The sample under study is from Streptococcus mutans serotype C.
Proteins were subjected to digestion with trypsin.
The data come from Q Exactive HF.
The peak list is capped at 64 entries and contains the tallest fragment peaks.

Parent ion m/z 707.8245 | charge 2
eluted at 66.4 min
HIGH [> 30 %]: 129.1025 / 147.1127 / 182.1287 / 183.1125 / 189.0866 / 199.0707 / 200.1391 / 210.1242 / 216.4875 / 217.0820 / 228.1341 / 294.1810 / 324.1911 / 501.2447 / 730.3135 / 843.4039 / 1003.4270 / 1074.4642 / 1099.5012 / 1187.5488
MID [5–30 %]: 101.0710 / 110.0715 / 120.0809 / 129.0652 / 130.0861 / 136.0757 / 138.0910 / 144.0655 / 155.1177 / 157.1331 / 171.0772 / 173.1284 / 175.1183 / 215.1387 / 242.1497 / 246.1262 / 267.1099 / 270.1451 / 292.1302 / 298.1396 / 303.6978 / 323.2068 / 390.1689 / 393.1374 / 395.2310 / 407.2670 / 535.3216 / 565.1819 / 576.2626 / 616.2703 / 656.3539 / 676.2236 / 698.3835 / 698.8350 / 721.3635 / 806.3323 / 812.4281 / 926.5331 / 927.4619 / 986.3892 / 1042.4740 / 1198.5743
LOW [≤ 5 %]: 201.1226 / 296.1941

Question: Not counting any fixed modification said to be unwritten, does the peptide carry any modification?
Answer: No modification to report.

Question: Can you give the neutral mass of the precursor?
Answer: 1413.634 Da, obtained as 2 × (m/z − 1.00728).

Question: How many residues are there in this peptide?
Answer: It contains 12 residues.

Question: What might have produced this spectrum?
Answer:
1. DTVGDDNYQIFK - high, 99%

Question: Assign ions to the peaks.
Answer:
y_9: 1099.5012
b_2: 217.0820
a_2: 189.0866
b_2-H2O: 199.0707
y_1-H2O: 129.1025
y_1: 147.1127
y_2: 294.1810
b_3-H2O: 298.1396
imm. Y: 136.0757
imm. Q: 101.0710
precursor-H2O 2+: 698.8350
y_7: 927.4619
y_3: 407.2670
y_8: 1042.4740
imm. F: 120.0809
y_4: 535.3216
y_1-NH3: 130.0861
y_10: 1198.5743
y_5: 698.3835
y_6: 812.4281
int(DNY): 393.1374
Likely co-fragmented peptide: QVLAC(cam)LNDYYR/2 at m/z 707.84, with y_1 175.1183, b_2 228.1341, y_3 501.2447, y_4 616.2703, y_5 730.3135, y_6 843.4039, y_7 1003.4270, y_8 1074.4642, y_9 1187.5488